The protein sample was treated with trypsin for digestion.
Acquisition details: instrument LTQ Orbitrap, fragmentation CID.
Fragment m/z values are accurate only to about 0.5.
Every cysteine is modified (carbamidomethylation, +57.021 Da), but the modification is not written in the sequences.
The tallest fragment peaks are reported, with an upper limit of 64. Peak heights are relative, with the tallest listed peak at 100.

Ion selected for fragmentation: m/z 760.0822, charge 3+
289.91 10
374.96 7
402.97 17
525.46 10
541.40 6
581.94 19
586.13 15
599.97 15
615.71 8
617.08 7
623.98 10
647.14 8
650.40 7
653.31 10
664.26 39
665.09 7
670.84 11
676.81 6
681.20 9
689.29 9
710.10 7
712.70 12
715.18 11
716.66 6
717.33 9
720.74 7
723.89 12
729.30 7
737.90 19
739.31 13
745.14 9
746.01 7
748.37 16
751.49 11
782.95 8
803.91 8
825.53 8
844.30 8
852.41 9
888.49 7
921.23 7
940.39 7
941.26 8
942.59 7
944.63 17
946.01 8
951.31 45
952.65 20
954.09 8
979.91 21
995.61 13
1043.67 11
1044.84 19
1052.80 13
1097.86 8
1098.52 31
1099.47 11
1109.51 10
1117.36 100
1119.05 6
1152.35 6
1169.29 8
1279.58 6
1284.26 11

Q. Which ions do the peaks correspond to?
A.
402.97 → y7++
664.26 → b12++
670.84 → y12++
737.90 → b13++
825.53 → b7
852.41 → b15++
951.31 → y8
995.61 → b9
1043.67 → b19-H2O++
1052.80 → b19++
1098.52 → y9
1099.47 → y9 M+1
1109.51 → b10

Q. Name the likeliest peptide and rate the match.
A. KNKVEIILGNAFFNDGETLR, secure, 99%

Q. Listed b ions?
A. b7, b9, b10, b12, b13, b15 and b19.